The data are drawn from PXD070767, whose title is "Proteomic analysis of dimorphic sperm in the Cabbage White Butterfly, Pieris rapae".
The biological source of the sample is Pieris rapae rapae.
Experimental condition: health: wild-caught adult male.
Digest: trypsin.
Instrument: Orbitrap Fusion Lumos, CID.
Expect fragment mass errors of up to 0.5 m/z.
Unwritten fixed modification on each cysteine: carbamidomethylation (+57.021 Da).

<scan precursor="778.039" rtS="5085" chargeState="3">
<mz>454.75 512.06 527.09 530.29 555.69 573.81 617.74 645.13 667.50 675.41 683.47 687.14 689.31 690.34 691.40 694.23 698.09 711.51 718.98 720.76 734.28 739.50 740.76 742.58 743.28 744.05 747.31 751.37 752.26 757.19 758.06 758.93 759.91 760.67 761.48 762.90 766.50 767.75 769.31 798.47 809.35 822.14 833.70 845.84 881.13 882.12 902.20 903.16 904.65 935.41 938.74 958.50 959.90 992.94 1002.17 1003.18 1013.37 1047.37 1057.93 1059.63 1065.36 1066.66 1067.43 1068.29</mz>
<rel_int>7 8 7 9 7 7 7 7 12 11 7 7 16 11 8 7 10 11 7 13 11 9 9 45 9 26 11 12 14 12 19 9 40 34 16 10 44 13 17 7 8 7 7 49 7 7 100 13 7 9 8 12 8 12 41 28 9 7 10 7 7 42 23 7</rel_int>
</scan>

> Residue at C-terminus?
Arginine, written R.

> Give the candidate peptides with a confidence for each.
SLESIIDNNLSSHDLEEFNR - 99%

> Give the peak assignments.
902.20: y15++ | 845.84: y14++ | 1066.66: y18++ | 1002.17: y17++ | 958.50: y16++ or a9 | 711.51: y18+++ | 530.29: b5 | 694.23: y5 | 1059.63: y8 | 573.81: y9++

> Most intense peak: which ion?
m/z 902.20, ion y15++, the last 15 residues (IDNNLSSHDLEEFNR), charge 2+.

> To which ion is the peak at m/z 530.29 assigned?
Ion: b5. m/z: 530.29. Corresponds to the first 5 residues (SLESI), charge 1+.

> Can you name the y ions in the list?
y5, y8, y9, y14, y15, y17 and y18.

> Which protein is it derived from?
Beta-ureidopropionase (PIBRA_LOCUS4088, A0A9P0X736, Pieris brassicae), residues 7 to 26; it is shared, with other genes numbering 1.